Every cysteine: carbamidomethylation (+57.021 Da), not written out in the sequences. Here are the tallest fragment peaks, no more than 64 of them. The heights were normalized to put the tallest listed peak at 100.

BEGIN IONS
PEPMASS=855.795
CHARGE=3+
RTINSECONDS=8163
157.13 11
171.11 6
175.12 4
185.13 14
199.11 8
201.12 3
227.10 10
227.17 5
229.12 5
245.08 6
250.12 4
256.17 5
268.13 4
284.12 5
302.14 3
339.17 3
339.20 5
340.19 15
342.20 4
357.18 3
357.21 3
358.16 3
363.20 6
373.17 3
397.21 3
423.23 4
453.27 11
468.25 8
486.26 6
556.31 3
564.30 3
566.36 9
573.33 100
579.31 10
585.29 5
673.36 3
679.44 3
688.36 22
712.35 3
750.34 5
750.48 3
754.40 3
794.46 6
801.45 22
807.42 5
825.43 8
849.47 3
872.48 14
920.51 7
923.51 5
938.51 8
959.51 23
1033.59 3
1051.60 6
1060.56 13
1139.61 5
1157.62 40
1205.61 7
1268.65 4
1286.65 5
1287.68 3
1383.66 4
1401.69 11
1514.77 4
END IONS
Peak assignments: y1 at 175.12, y3 at 363.20, y5 at 573.33, y6 at 688.36, y7 at 801.45, y8 at 872.48, y9 at 959.51, y10 at 1060.56, y11 at 1157.62, y11^2 at 579.31, y12 at 1286.65, y13 at 1401.69, y14 at 1514.77, b2 at 185.13, b3 at 256.17, b4 at 357.21, b5 at 486.26, b7 at 712.35, b8 at 825.43, b9 at 938.51, b10 at 1051.60, y5-17 at 556.31, y11-18 at 1139.61, y12-18 at 1268.65, b4-18 at 339.20, b5-18 at 468.25, b8-18 at 807.42, b9-18 at 920.51, b10-18 at 1033.59, a2 at 157.13, int. PT-28 at 171.11, int. PT at 199.11, int. IS at 201.12, int. EP at 227.10, int. IL at 227.17, int. LD at 229.12, int. DE at 245.08, int. ATE-18 at 284.12, int. ATE at 302.14, int. PEI at 340.19, int. LLD at 342.20, int. PTSA at 357.18, int. LDE at 358.16, int. ALDP at 397.21, int. PEIL at 453.27, int. PEILL at 566.36, int. PTSALD at 585.29, int. PEILLL at 679.44
Sequences that fit: {"ALATEPEILLLDEPTSALDPISTR": "99%"}
Formula: C113H189N27O40
Calculated monoisotopic mass: 2564.3585 Da
Bond coverage: 19 of 23
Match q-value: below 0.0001
Species: Bdellovibrio bacteriovorus
Measured neutral mass: 2564.363 Da
Order taken from the database: A1-L2, P6-E7, P20-I21, S22-T23

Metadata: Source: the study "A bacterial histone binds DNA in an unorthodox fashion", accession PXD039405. Recorded for this sample: organism: Bdellovibrio bacteriovorus; material: cells; extract: whole cell extract; method: Q Exactive, HCD, 120 min gradient. Enzyme: trypsin. Dissociation method: HCD.